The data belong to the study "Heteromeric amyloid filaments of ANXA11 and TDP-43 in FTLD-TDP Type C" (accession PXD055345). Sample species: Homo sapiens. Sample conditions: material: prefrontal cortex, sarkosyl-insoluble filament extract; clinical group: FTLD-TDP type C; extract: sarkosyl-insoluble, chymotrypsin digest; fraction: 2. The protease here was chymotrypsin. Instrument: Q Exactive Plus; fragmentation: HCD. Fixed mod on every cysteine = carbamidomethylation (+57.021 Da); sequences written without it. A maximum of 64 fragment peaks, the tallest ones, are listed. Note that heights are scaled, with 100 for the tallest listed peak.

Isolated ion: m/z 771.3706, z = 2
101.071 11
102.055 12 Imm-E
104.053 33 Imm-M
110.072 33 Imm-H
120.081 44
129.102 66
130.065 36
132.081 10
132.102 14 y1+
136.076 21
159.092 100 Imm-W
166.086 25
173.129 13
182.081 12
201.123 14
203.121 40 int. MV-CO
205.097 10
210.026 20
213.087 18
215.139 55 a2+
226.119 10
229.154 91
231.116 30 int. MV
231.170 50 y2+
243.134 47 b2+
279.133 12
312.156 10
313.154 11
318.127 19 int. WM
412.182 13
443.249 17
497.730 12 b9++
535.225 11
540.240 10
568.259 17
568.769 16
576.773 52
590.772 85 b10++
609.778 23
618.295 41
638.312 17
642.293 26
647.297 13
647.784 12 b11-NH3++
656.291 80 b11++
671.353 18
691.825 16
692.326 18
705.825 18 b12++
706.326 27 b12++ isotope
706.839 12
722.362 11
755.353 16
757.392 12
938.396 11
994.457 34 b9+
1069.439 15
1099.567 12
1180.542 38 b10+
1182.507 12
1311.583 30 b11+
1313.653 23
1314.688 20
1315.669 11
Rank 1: LENGKHDEAWMVL
Conf.: 90%
Mods: none | Mass error: -5.0 ppm | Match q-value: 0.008 | Organism: Homo sapiens | Measured neutral mass: 1540.727 Da